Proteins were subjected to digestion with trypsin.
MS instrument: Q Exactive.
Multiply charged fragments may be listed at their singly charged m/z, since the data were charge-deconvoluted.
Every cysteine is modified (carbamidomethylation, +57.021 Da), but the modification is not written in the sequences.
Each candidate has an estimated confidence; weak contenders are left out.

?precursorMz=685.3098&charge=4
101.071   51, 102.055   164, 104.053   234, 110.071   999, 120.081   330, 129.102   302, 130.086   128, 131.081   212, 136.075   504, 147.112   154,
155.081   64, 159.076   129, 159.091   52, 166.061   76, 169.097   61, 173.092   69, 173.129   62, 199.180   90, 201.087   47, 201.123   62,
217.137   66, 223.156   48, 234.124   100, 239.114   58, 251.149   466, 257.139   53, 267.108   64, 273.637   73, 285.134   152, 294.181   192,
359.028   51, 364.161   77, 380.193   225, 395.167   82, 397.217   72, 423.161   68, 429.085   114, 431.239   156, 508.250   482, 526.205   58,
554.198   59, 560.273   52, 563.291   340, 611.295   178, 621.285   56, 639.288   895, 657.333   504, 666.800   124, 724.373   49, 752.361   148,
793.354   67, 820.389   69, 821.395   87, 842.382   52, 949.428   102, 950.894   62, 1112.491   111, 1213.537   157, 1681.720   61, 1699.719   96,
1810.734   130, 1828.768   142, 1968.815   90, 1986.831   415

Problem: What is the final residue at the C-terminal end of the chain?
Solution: Lysine, i.e. K.

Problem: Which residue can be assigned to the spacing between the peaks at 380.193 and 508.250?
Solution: The peaks are 128.057 apart, matching glutamine (Q) with residue mass 128.059.

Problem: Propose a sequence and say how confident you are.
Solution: LHEQMISAEDSFHTYEYPEHFK (0.99)

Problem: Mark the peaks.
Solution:
101.07 imm Q
102.06 imm E
104.05 imm M
110.07 imm H
120.08 imm F
129.10 y1-H2O
130.09 y1-NH3
131.08 int(SA-CO)
136.08 imm Y
147.11 y1
159.08 int(SA)
173.09 int(AE-CO)
173.13 int(IS-CO)
201.09 int(AE)
201.12 int(IS)
223.16 a2
239.11 int(HT)
251.15 b2
257.14 int(FH-CO)
267.11 int(HE)
285.13 int(FH)
294.18 y2
364.16 int(PEH)
380.19 b3
395.17 int(HEQ)
431.24 y3
508.25 b4
526.21 int(HEQM)
560.27 y4
611.30 a5
621.29 b11++
639.29 b5
657.33 y5
666.80 y10-H2O++
724.37 a6
752.36 b6
820.39 y6
821.40 b7-H2O
949.43 y7
950.89 b16-H2O++
1112.49 y8
1213.54 y9
1681.72 y13-H2O
1699.72 y13
1810.73 y14-H2O
1828.77 y14
1968.82 y16-H2O
1986.83 y16